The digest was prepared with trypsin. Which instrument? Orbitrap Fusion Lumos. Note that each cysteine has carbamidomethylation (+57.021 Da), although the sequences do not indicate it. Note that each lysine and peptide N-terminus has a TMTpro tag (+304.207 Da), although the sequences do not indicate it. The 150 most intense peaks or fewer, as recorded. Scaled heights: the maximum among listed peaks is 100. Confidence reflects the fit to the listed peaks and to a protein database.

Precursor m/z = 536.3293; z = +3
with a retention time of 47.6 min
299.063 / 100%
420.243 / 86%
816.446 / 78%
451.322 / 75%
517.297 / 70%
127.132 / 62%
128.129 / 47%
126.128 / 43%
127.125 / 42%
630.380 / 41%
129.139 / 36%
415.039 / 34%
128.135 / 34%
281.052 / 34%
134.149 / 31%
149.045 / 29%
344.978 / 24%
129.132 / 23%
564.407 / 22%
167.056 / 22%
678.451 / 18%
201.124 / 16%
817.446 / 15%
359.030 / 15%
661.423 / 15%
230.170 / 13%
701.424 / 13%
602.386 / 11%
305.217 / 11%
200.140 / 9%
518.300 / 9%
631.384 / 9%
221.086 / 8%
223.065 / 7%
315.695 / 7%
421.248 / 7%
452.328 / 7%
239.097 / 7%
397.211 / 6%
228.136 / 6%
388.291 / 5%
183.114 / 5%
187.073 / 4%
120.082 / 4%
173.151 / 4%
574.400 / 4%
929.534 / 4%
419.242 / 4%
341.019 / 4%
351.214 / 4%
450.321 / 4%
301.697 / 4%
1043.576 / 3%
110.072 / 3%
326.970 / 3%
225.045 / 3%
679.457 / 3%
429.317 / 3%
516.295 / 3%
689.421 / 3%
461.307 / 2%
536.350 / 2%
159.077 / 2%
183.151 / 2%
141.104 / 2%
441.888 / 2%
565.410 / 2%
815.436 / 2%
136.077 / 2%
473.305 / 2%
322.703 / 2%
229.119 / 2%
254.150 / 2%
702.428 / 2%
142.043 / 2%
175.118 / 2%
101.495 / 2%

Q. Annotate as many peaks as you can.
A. y1 451.322 | y2 564.407 | y3 678.451 | b1 420.243 | b2 517.297 | b3 630.380 | b4 701.424 | b5 816.446 | b6 929.534 | b7 1043.576 | y3-NH3 661.423 | a3 602.386 | int. AD-CO 159.077 | int. AD 187.073 | int. LN-CO 200.140 | int. DL-CO 201.124 | int. LN 228.136 | int. DL 229.119 | int. PLAD 397.211 | cleaved tag 305.217 | tag reporter 126.128 | tag reporter 127.125 | tag reporter 127.132 | tag reporter 128.129 | tag reporter 128.135 | tag reporter 129.132 | tag reporter 129.139 | tag reporter 134.149 | b1 isotope 421.248 | y1 isotope 452.328 | b2 isotope 518.300 | y2 isotope 565.410 | b3 isotope 631.384 | y3 isotope 679.457 | b4 isotope 702.428 | b5 isotope 817.446

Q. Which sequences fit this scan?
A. DPLADLNIK
Probability: 99%
Next best: none

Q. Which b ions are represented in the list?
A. b1, b2, b3, b4, b5, b6 and b7.

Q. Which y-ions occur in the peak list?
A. y1, y2 and y3.

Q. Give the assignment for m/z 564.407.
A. The ion at m/z 564.407 is y2, corresponding to the last 2 residues (IK), charge 1+.

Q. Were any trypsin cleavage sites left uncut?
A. None were missed.